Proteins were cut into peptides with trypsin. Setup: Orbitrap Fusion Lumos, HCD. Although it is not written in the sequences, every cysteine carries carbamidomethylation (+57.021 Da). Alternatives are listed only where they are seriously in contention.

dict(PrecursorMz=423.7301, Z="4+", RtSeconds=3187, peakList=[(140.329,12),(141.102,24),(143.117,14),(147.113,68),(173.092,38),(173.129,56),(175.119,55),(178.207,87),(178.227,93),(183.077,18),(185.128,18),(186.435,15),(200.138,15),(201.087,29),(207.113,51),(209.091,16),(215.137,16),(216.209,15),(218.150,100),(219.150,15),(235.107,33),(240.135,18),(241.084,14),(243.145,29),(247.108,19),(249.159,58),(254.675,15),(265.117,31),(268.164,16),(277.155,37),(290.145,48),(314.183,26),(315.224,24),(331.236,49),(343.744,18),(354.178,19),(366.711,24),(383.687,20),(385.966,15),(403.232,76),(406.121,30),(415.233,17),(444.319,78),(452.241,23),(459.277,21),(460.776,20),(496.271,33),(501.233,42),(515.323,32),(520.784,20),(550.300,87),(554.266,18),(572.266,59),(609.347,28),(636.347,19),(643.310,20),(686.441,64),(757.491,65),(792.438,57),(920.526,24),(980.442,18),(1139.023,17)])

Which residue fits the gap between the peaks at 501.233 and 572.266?
They sit 71.033 apart, and that matches alanine (A) (residue mass 71.037).

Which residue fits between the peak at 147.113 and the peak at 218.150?
Gap: 71.037 | Match: alanine (A) | Residue mass: 71.037

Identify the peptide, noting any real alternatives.
NKEEAAEYAK[GG]LLAK
Reliability: 0.99

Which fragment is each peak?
{"y1 +K": 147.113, "y2 +A": 218.150, "y3 +L": 331.236, "y4 +L": 444.319, "y6 +AK[GG]": 757.491, "y7(2+) +Y": 460.776, "b2 +NK": 243.145, "b4 +EE": 501.233, "b5 +A": 572.266, "b6 +A": 643.310, "y2-H2O": 200.138, "b3-H2O": 354.178, "b5-H2O": 554.266}

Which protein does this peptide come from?
Small ribosomal subunit protein eS6 (RPS6, P62753), residues 202 to 215.

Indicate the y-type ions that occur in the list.
y1, y2, y3, y4, y6 and y7.